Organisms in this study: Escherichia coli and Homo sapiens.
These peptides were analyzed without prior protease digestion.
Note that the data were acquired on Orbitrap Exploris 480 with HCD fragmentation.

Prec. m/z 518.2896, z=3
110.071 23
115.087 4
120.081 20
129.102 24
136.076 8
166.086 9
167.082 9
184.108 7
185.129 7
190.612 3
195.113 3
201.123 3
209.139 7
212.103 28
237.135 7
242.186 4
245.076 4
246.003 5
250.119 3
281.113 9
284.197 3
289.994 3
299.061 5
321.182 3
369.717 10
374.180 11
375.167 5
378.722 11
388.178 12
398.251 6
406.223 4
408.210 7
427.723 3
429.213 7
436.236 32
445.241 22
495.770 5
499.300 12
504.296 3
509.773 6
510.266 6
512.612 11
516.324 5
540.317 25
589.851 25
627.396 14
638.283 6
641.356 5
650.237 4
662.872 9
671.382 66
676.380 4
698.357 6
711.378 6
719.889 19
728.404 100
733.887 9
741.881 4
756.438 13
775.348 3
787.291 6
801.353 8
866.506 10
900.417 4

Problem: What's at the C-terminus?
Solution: Methionine (M).

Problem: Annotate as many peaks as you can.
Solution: 504.296 [y(4)], 641.356 [y(5) +H], 321.182 [y(5)++], 866.506 [y(7) +PK], 540.317 [y(9)++ +GR], 589.851 [y(10)++ +V], 671.382 [y(11)++ +Y], 728.404 [y(12)++ +N], 212.103 [b(2) +PN], 375.167 [b(3) +Y], 662.872 [y(11)-NH3++], 719.889 [y(12)-NH3++], 184.108 [a(2)], 512.612 [precursor-NH3+++], 209.139 [int(HV-CO)], 237.135 [int(HV)], 110.071 [imm. H], 136.076 [imm. Y]

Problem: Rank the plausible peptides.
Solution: PNYVGRPKHVRVM
Certainty: high
Probable second peptide in the scan: RQITKEDF (2+, m/z 518.78): 166.086 [y(1)], 281.113 [y(2)], 398.251 [b(3)], 499.300 [b(4)], 627.396 [b(5)], 756.438 [b(6)]